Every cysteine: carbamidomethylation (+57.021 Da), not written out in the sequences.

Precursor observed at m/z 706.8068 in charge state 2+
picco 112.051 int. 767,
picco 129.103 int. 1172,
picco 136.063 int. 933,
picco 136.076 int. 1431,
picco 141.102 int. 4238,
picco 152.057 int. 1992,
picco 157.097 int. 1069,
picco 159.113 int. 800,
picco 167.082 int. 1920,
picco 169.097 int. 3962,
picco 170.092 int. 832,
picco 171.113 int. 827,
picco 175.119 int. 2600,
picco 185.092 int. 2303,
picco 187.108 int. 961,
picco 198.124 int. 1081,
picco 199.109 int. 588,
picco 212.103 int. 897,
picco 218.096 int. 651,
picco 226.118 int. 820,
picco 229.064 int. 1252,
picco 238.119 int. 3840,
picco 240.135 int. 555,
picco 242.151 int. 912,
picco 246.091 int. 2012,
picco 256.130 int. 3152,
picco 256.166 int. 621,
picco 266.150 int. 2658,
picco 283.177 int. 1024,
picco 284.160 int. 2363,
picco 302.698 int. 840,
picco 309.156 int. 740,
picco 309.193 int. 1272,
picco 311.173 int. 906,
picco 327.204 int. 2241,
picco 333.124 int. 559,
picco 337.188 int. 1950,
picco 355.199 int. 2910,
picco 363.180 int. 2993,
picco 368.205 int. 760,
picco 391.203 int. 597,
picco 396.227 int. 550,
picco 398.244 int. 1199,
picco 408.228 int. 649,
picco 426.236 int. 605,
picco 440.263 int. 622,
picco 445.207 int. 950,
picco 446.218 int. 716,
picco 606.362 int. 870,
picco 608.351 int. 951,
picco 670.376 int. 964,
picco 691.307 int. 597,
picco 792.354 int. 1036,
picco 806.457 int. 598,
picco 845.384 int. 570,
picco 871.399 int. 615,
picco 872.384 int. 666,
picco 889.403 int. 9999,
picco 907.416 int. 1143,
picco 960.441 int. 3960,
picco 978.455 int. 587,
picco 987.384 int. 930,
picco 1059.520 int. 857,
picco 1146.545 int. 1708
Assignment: APSVAPTNMT[Phospho]GMR
Certainty: 90%
Alternatives: APSVAPT[Phospho]NMTGMR 5%
The doubt is over which residue is modified.
Elemental formula: C54H94N17O21PS2; Calculated mass: 1411.5989 Da; Error: +0.1 ppm; Explained intensity: 71%; Observed mass: 1411.599 Da; Order not fixed by the main ion series: A1-P2, P6-T10, G11-M12
Interpreted peaks (best match):
| m/z | ion |
|---|---|
| 889.403 | y8-H3PO4 |
| 141.102 | a2 |
| 169.097 | b2 |
| 960.441 | y9-H3PO4 |
| 238.119 | b3-H2O |
| 256.130 | b3 |
| 363.180 | y3 |
| 355.199 | b4 |
| 266.150 | internal-PSV-H2O |
| 175.119 | y1 |
| 284.160 | internal-PSV |
| 185.092 | internal-PS |
| 327.204 | a4 |
| 246.091 | internal-NM |
| 337.188 | b4-H2O |
| 167.082 | internal-PS-H2O |
| 1146.545 | y11-H3PO4 |
| 398.244 | a5 |
| 157.097 | internal-PS-CO |
| 792.354 | y7-H3PO4 |
| 187.108 | internal-SV |
| 445.207 | y8-H3PO4^2 |
| 987.384 | y8 |
| 1059.520 | y10-H3PO4 |
| 171.113 | internal-VA |
| 159.113 | internal-SV-CO |
| 446.218 | y4-H3PO4 |
| 218.096 | internal-NM-CO |
| 408.228 | b5-H2O |
| 426.236 | b5 |
| 691.307 | y6-H3PO4 |
| 199.109 | internal-PT |

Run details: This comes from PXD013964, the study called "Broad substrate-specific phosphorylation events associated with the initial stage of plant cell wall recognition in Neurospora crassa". Origin (species): Neurospora crassa. The sample: strain: FGSC 2489; genotype: wild type; medium: Vogel's salts, pre-grown on 2% sucrose; treatment: glucomannodextrins; dose: 2 mM; time: 2 minute; extract: IMAC phosphopeptide enrichment. Tandem mass spectra were obtained on Q Exactive.